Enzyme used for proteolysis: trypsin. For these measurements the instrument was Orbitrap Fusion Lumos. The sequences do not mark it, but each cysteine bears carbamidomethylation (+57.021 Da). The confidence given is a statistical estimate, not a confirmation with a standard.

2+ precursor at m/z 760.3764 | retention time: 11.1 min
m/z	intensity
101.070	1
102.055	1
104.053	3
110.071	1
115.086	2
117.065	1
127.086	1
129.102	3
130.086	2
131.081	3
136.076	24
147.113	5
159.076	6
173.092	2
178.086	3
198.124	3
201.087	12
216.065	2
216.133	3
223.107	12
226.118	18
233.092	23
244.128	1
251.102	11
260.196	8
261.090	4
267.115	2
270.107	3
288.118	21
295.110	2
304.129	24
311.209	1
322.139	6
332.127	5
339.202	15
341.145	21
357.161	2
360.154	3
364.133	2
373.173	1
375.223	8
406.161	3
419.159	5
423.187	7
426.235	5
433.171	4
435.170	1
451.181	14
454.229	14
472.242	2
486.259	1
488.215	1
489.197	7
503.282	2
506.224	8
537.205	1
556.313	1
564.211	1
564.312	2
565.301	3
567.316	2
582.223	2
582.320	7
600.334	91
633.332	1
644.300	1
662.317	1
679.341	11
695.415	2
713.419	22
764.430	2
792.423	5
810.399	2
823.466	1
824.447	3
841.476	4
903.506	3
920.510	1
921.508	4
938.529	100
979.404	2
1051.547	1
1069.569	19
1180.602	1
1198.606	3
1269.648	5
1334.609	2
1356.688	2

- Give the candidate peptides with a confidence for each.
  #1 YSAEMPQLPQDLK [0.99]

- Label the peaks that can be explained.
  imm. Q 101.07
imm. E 102.06
imm. M 104.05
y1-H2O 129.10
y1-NH3 130.09
int. SA-CO 131.08
imm. Y 136.08
y1 147.11
int. SA 159.08
int. AE-CO 173.09
int. PQ-CO 198.12
int. AE 201.09
a2 223.11
int. PQ 226.12
b2-H2O 233.09
b2 251.10
y2 260.20
int. EM 261.09
int. SAE-H2O 270.11
int. SAE 288.12
b3-H2O 304.13
b3 322.14
int. AEM 332.13
int. PQL 339.20
int. PQD 341.15
int. MPQ 357.16
y3 375.22
int. SAEM 419.16
a4 423.19
b4-H2O 433.17
b4 451.18
int. LPQD 454.23
y4-NH3 486.26
y4 503.28
b5-H2O 564.21
int. PQLPQ 564.31
b5 582.22
y5-H2O 582.32
y5 600.33
int. PQLPQD 679.34
y6 713.42
y7-H2O 823.47
y7-NH3 824.45
y7 841.48
y8-H2O 920.51
y8-NH3 921.51
y8 938.53
y9 1069.57
y10-H2O 1180.60
y10 1198.61
y11 1269.65
y12 1356.69

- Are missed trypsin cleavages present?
  The peptide contains none.

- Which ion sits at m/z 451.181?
  m/z 451.181 represents b4, namely the first 4 residues (YSAE), charge 1+.

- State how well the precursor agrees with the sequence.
  Against the calculated m/z of 760.3767, the error is -0.4 ppm.